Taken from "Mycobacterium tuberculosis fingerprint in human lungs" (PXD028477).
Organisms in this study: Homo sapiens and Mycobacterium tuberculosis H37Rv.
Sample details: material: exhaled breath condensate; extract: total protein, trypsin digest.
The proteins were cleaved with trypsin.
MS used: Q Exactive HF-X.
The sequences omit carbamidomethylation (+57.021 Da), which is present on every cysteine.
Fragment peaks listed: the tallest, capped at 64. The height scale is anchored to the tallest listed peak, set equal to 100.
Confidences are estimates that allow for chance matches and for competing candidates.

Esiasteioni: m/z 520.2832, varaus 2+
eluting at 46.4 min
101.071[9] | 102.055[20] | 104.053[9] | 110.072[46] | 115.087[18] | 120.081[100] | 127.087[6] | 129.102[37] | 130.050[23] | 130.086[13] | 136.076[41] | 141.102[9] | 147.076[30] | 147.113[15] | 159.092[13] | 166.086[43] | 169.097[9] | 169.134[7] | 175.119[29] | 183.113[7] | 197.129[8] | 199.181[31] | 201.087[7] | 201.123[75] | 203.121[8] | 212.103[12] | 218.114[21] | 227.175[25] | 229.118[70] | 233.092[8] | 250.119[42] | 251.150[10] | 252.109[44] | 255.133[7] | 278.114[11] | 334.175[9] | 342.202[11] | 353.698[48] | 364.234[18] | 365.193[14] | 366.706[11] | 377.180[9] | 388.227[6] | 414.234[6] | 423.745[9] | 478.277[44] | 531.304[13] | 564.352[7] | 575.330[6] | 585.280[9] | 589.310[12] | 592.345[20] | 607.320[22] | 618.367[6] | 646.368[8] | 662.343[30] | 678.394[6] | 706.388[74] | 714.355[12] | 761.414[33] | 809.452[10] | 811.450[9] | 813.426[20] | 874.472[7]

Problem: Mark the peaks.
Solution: y_1 166.086; y_3 334.175; y_5 585.280; y_7 811.450; b_2 229.118; b_3 342.202; b_5 592.345; b_6 706.388; b_6^2 353.698; b_8 874.472; a_2 201.123; a_5 564.352; a_6 678.394; internal-LLH 364.234; internal-LHN 365.193; internal-LLHN 478.277; imm. E 102.055; imm. H 110.072; imm. F 120.081

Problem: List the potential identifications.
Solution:
1) VELLHNPAF (confidence 95%)

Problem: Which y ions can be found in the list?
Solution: y1, y3, y5 and y7.

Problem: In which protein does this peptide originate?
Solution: Complement C3 (C3, P01024, Homo sapiens), residues 864 to 872.